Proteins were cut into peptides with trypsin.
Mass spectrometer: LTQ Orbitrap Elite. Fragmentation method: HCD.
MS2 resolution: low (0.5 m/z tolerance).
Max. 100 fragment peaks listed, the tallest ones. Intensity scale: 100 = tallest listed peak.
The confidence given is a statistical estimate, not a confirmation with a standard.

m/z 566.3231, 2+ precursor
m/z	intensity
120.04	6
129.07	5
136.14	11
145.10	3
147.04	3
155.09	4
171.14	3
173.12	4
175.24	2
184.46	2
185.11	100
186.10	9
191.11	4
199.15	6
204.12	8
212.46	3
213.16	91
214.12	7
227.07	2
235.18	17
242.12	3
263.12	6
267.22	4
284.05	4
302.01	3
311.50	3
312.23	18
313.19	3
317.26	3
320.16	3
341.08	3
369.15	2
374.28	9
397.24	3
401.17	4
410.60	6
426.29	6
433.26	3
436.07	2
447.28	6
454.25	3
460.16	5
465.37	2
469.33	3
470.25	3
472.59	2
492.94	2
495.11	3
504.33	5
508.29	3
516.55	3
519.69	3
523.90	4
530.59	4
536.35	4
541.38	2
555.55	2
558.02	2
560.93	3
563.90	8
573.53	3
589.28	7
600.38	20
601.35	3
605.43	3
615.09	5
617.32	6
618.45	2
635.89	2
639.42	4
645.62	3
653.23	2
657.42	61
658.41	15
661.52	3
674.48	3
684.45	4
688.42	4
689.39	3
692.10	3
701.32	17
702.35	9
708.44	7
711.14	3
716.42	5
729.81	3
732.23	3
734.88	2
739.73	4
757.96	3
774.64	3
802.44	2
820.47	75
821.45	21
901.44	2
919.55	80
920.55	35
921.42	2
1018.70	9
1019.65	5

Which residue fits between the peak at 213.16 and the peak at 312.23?
The gap is 99.07, which matches valine (V), residue mass 99.07.

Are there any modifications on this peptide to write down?
No.

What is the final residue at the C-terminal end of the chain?
Lysine, i.e. K.

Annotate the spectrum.
ion	m/z
y2 +GK	204.12
y3 +I	317.26
y4 +G	374.28
y6 +PE	600.38
y7 +G	657.42
y8 +Y	820.47
y9 +V	919.55
y10 +V	1018.70
b2 +IV	213.16
b3 +V	312.23
y7-H2O	639.42
y8-H2O	802.44
a2	185.11
imm(Y)	136.14
y6 iso1	601.35
y7 iso1	658.41
y8 iso1	821.45
y9 iso1	920.55
y10 iso1	1019.65

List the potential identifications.
IVVYGPEGIGK
Confidence in the match: 99%

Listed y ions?
y2, y3, y4, y6, y7, y8, y9 and y10.

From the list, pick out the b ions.
b2 and b3.

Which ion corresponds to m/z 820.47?
m/z 820.47 is due to y8, that is, the last 8 residues (YGPEGIGK), charge 1+.